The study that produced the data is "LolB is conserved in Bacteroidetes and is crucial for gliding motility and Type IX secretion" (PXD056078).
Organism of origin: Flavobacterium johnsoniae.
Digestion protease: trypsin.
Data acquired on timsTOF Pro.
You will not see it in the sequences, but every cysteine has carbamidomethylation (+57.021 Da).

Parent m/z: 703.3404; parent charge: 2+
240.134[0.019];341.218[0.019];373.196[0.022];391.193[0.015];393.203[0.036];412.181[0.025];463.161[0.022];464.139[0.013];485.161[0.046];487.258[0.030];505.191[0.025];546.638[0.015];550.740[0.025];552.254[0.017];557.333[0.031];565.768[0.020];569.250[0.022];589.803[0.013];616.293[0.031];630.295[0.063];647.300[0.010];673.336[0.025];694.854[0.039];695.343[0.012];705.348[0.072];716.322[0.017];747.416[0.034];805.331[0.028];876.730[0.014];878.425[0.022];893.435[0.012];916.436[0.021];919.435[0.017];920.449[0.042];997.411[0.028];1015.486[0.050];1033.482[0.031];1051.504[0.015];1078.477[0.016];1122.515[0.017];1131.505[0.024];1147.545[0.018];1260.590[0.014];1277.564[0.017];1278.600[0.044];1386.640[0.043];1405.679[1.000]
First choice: KFDHYLDNPEK
Est. probability: 90%
Modified residues: none
Calculated monoisotopic mass: 1404.6674 Da
Matched intensity: 58%
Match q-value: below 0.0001
Protein match: Glycosyl transferase family 2 (SAMN05444388_105261, A0A1M5P8C9)
Position in protein: 122-132
Species: Flavobacterium johnsoniae
Neutral mass: 1404.666 Da
Peak assignments: 487.258 y4+ | 878.425 y7+ +YLD | 1015.486 y8+ +H | 1277.564 y10+ +FD | 391.193 b3+ +KFD | 919.435 b7+ | 1033.482 b8+ +N | 565.768 b9++ +P | 630.295 b10++ +E | 1405.679 precursor+